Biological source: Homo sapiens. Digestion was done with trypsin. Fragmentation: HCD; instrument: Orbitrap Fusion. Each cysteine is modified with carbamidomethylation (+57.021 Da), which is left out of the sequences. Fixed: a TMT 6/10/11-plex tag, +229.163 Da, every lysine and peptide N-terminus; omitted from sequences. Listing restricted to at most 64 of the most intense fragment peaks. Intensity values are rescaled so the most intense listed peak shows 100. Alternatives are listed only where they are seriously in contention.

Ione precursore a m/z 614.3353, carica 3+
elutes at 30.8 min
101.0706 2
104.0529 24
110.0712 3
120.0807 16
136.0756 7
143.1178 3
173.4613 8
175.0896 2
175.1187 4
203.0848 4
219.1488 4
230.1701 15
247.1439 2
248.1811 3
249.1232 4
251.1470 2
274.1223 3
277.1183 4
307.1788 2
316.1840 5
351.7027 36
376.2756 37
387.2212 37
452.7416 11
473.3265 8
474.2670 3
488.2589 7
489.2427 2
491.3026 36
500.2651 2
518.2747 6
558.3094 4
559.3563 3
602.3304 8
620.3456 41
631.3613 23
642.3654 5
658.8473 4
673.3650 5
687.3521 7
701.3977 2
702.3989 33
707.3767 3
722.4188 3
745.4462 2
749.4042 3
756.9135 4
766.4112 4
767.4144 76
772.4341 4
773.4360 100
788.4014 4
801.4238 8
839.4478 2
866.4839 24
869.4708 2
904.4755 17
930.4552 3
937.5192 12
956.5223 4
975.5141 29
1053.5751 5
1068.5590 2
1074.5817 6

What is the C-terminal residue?
Lysine, K.

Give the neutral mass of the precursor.
Applying (m/z − 1.00728) × 3 yields 1839.984 Da.

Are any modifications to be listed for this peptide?
No, nothing to report.

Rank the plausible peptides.
GSGSLAAMAVFEDK
How sure: almost certain

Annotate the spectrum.
y1 +K = 376.2756, y2 +D = 491.3026, y3 +E = 620.3456, y4 +F = 767.4144, y5 +V = 866.4839, y6 +A = 937.5192, y7 +M = 1068.5590, b4 = 518.2747, b5 +L = 631.3613, b6 +A = 702.3989, b7 +A = 773.4360, b8 +M = 904.4755, b9 +A = 975.5141, b10 +V = 1074.5817, y3-H2O = 602.3304, y4-H2O = 749.4042, b4-H2O = 500.2651, int AM-CO = 175.0896, int AM = 203.0848, int VF-CO = 219.1488, int VF = 247.1439, int FE-CO = 249.1232, int AAM = 274.1223, int FE = 277.1183, imm. M = 104.0529, imm. F = 120.0807, intact tag = 230.1701